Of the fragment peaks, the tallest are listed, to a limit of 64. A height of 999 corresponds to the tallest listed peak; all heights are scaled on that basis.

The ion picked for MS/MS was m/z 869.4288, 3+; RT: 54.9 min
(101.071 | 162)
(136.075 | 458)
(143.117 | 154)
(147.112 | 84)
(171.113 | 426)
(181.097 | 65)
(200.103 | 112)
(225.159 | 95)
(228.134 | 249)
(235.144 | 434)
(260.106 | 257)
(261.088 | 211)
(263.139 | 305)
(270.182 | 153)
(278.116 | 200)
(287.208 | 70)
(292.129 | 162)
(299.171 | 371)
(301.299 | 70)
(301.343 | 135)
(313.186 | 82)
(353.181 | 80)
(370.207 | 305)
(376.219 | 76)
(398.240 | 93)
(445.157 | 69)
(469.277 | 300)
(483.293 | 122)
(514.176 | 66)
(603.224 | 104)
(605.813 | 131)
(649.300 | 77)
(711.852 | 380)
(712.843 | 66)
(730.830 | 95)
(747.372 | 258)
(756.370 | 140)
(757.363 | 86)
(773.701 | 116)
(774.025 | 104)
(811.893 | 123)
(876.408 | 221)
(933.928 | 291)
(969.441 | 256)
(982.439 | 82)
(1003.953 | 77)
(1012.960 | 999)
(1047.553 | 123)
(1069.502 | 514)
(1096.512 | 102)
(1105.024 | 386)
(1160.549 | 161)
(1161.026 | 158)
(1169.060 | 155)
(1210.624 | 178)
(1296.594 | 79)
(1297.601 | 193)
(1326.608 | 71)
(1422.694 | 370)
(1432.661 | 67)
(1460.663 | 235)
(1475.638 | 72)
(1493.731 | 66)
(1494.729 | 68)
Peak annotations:
ion	m/z
Imm-Q	101.071
Imm-Y	136.075
a2	143.117
y1	147.112
b2	171.113
int. QA	200.103
int. VQ	228.134
b3	270.182
int. AVQ	299.171
int. QAI	313.186
int. AVQA	370.207
y4	376.219
b4	398.240
int. ADEE	445.157
b5	469.277
y12(2+)	605.813
y14(2+)	711.852
y15(2+)	747.372
y16(2+)	811.893
y17(2+)	876.408
y18(2+)	933.928
y19(2+)	969.441
y20-H2O(2+)	1003.953
y20(2+)	1012.960
y11	1047.553
y21(2+)	1069.502
b11-NH3	1096.512
y22(2+)	1105.024
y23(2+)	1169.060
y12	1210.624
y14	1422.694
y15	1493.731
y15 M+1	1494.729
Hits: {"VAVQAISADEEAPDYGSGVRQSGTAK": 0.99}
PTMs: none
Chemical formula: C109H176N32O42
Precursor error: +1.0 ppm
Backbone bonds with an ion: 15 of 25

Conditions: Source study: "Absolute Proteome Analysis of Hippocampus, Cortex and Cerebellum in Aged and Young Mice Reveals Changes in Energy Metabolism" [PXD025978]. The biological material was derived from Mus musculus. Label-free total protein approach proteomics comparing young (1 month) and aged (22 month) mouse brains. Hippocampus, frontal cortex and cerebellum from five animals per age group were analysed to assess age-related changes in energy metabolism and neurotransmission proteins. Sample conditions: strain: C57BL/10J; extract: SDS lysate, MED FASP LysC and trypsin digest. Protease for the digest: trypsin. Measured on Q Exactive HF (HCD).